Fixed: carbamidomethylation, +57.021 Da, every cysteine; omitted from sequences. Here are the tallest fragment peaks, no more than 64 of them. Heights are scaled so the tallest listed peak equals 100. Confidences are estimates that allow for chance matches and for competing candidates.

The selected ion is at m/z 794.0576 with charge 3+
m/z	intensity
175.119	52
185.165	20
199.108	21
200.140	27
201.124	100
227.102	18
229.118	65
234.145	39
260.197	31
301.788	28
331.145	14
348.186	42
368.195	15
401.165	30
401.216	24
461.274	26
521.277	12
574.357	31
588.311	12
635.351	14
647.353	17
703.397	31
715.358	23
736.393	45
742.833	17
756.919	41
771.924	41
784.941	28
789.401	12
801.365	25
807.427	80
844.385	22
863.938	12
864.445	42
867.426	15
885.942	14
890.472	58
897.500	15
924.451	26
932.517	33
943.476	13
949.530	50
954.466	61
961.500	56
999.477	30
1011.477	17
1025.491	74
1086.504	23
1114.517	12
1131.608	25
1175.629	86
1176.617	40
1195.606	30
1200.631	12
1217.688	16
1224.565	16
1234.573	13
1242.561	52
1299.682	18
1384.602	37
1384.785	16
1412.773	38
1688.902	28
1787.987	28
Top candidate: LDGDIGCLVNGAGLAM[Oxidation]ATM[Oxidation]DIIK (0.99)
Monoisotopic mass: 2379.1484 Da; Precursor mass error: +1.1 ppm; Intensity explained: 36%; Protein match: Succinate--CoA ligase [ADP-forming] subunit beta, mitochondrial (SMACR_00014, A0A8S8ZFW9); Residues: 298-320; Precursor neutral mass: 2379.151 Da
Matched peaks: 201.124 a2; 229.118 b2; 260.197 y2; 331.145 internal IGC; 401.165 b4; 635.351 y5; 736.393 y6; 807.427 y7; 844.385 b8; 954.466 y8; 961.500 y9-CH4SO; 1025.491 y9; 1114.517 b11; 1131.608 y11-CH4SO; 1195.606 y11; 1224.565 b13-H2O; 1242.561 b13

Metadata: Biological source: Sordaria macrospora. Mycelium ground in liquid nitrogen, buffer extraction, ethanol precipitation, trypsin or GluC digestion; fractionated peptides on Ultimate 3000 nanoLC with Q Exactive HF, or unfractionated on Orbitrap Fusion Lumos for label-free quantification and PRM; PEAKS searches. Recorded for this sample: strain: R19027 (wild type); genotype: wild type; genome: PRJNA391581; material: mycelium; time: 7 days; medium: BMM liquid medium; method: trypsin digestion, pH 8. Proteolysis was carried out with trypsin.